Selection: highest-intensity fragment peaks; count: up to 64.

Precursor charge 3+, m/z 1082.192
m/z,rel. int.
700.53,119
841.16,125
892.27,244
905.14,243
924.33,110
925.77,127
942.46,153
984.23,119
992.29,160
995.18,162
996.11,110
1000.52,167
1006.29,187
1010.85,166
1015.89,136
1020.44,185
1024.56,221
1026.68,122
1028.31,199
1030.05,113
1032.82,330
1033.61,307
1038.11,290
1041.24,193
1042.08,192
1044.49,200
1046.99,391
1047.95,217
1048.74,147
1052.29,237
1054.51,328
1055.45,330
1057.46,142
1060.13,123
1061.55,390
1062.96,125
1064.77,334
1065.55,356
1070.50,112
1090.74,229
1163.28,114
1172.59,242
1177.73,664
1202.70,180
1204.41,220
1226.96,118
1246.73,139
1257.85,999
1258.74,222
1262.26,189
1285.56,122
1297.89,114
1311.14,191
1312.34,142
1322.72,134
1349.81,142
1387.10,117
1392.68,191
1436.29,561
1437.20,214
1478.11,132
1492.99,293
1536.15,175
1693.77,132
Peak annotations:
841.16,y15^2
1090.74,y20^2
1204.41,y22^2 +NL
1311.14,y24^2 +VD
1392.68,y25^2 +Y
1436.29,y26^2 +S
1492.99,y27^2 +I
1065.55,b9
1297.89,b23^2
1536.15,b28^2
Putative peptide: M[Oxidation]LISYVDNLPTGDEHGLFYALDLGGTNFR, probability 90%
Modified residues: oxidation on M1
Cleavages seen: 9 of 28
Measured neutral mass: 3243.554 Da

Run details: Protein digestion was performed with trypsin. Fragmentation = CID. Fragment masses are of low resolution, good to about 0.5 m/z.